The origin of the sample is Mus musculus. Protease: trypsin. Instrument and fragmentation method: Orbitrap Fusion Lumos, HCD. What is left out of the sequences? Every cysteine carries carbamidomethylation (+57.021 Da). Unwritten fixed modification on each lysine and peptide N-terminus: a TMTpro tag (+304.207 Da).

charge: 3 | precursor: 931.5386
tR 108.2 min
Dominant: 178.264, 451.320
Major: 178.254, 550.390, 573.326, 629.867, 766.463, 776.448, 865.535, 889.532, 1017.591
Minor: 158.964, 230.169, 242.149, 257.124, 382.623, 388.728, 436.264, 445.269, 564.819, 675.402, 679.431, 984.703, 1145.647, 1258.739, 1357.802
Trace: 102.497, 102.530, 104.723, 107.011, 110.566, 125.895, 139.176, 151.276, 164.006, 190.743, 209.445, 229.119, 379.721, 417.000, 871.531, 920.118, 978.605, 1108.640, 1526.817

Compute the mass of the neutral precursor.
With 1.00728 as the proton mass, (m/z − 1.00728) × 3 = 2791.594 Da.

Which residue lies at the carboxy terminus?
It is lysine (K).

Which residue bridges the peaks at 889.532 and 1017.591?
They sit 128.059 apart, and that matches glutamine (Q) (residue mass 128.059).

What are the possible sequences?
#1 QIETLQQLVEVDGGIVSEVK [confident]

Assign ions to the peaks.
229.119: int. VE
242.149: int. LQ
257.124: int. QQ
451.320: y1
550.390: y2
675.402: b3
679.431: y3
766.463: y4
776.448: b4
865.535: y5
889.532: b5
1017.591: b6
1145.647: b7
1258.739: b8
1357.802: b9

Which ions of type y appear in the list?
y1, y2, y3, y4 and y5.

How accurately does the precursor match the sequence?
The error is +4.0 ppm relative to the theoretical m/z of 931.5349.